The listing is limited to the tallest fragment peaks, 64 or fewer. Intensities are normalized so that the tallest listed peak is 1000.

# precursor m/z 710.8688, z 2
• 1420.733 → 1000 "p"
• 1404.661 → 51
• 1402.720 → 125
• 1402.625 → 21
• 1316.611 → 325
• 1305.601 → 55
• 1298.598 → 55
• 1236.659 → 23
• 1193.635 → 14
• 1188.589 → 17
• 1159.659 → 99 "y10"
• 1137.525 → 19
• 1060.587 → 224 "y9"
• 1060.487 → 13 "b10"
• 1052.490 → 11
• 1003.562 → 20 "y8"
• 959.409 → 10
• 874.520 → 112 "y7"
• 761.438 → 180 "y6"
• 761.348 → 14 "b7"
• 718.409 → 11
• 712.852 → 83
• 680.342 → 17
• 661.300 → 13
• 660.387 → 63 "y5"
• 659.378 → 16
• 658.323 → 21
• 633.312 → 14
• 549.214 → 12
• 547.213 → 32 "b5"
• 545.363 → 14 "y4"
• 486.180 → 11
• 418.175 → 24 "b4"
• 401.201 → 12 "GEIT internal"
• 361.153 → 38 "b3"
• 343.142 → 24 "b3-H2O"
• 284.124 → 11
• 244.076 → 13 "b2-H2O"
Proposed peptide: C[+57.0215]TVGEITDALK[+86.0368]K
Match confidence: fairly high, 85%
Modified residues: carbamidomethylation on C1 and hydroxyisobutyrylation on K11
Chemical formula: C60H105N15O22S
Calculated mass: 1419.7279 Da
Precursor mass error: -3.4 ppm
Explained intensity: 67%
Backbone bonds with an ion: 8 of 11
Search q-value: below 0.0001
Source protein: Methylmalonyl-CoA mutase, mitochondrial (Mmut, P16332)
Measured neutral mass: 1419.723 Da
Residues the ladder does not order: C1-T2, A9-L10, K11-K12

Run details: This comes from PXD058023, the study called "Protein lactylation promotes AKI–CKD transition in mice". The analysed material came from Mus musculus. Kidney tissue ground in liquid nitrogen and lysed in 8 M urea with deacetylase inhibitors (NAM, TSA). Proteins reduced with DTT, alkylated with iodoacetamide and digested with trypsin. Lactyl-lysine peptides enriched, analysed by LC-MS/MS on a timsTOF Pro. Recorded for this sample: material: kidney. Cleaved with trypsin. The spectra were recorded on timsTOF Pro. Peaks come from MaxQuant's processed lists, in which most multiply charged fragments are given as 1+.